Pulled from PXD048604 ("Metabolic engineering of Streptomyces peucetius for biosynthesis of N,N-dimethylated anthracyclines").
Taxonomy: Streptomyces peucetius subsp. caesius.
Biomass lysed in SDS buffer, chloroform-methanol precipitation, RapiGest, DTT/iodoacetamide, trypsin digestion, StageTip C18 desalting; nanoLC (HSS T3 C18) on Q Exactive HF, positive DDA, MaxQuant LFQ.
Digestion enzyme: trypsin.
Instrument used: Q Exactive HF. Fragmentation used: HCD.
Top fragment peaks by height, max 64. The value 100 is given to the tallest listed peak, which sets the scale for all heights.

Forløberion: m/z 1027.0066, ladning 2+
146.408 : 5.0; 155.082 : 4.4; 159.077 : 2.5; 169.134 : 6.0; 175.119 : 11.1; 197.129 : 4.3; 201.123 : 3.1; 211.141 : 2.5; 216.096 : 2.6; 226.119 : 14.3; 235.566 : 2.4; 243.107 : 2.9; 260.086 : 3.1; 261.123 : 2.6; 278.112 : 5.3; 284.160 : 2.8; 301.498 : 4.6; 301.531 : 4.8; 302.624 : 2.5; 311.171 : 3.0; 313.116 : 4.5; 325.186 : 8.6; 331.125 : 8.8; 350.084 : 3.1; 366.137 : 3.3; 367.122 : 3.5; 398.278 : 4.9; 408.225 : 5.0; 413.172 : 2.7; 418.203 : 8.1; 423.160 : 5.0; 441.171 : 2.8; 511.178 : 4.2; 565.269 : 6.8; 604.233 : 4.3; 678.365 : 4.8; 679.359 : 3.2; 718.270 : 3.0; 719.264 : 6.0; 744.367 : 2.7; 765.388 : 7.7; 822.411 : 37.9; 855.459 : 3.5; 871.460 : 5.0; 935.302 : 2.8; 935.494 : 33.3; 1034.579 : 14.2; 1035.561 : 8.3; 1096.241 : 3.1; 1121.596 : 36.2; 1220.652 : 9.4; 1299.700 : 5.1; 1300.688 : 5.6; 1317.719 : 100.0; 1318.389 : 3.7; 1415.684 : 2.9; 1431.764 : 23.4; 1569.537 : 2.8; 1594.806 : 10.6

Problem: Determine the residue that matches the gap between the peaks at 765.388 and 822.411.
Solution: Peak-to-peak difference 57.023; matches glycine (G), residue mass 57.021.

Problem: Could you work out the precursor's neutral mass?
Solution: 2051.999 Da, obtained as 2 × (m/z − 1.00728).

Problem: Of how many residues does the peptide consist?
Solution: 21 residues.

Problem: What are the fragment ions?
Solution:
m/z 175.119: y1 +R
m/z 418.203: y4 +GGE
m/z 565.269: y5 +F
m/z 678.365: y6 +L
m/z 765.388: y7 +S
m/z 822.411: y8 +G
m/z 935.494: y9 +I
m/z 1034.579: y10 +V
m/z 1121.596: y11 +S
m/z 1220.652: y12 +V
m/z 1317.719: y13 +P
m/z 1431.764: y14 +N
m/z 1594.806: y15 +Y
m/z 1299.700: y13-H2O
m/z 1300.688: y13-NH3
m/z 441.171: b6-H2O
m/z 604.233: b7-H2O
m/z 718.270: b8-H2O
m/z 719.264: b8-NH3
m/z 169.134: int(PV-CO)
m/z 197.129: int(PV)
m/z 201.123: int(SL)
m/z 216.096: int(AGS)
m/z 260.086: int(GSD)
m/z 278.112: int(YN)
m/z 284.160: int(PVS)
m/z 311.171: int(NPV)
m/z 331.125: int(AGSD)

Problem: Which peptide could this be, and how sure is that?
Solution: GAAGSDYNPVSVIGSLFGGER
ID confidence: 99%

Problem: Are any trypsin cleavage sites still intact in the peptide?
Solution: There are none.